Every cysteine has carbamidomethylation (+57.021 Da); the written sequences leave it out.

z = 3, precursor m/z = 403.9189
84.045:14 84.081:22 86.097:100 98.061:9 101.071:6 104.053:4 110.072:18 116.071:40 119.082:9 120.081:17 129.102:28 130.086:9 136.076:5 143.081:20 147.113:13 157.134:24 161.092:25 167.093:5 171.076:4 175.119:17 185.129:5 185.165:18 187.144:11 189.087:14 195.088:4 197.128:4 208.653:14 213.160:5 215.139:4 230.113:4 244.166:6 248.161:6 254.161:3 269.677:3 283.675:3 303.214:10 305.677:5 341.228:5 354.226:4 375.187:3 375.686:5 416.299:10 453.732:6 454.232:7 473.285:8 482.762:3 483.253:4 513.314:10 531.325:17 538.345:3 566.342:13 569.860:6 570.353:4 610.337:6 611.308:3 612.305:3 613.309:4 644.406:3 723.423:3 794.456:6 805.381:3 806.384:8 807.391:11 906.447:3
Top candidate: AIRPQIDLKR
Est. probability: 99%
Modifications: none
Molecular formula: C53H96N18O14
Bond coverage: 8 of 9
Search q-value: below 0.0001
Protein match: DNA-dependent protein kinase catalytic subunit (PRKDC, P78527)
Organism: Homo sapiens
Observed mass: 1208.735 Da
Annotated peaks: 84.045 -> imm. Q-NH3 | 84.081 -> imm. K-NH3 | 86.097 -> imm. L/I | 101.071 -> imm. Q | 157.134 -> a2 | 175.119 -> y1 | 185.129 -> b2 | 208.653 -> y3++ | 283.675 -> b5++ | 303.214 -> y2 | 341.228 -> b3 | 416.299 -> y3 | 454.232 -> int. PQID | 513.314 -> y8++ | 531.325 -> y4 | 538.345 -> a5 | 566.342 -> b5 | 569.860 -> y9++ | 644.406 -> y5 | 794.456 -> b7

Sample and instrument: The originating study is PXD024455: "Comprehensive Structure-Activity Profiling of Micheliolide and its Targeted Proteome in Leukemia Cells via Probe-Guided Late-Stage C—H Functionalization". Sample: Homo sapiens. Conditions of this sample: strain: M9-ENL1; material: cell lysate; extract: neutravidin pull-down with biotinylated micheliolide probe. Protein digestion was performed with trypsin. Spectra were acquired by HCD fragmentation; the instrument was Q Exactive Plus.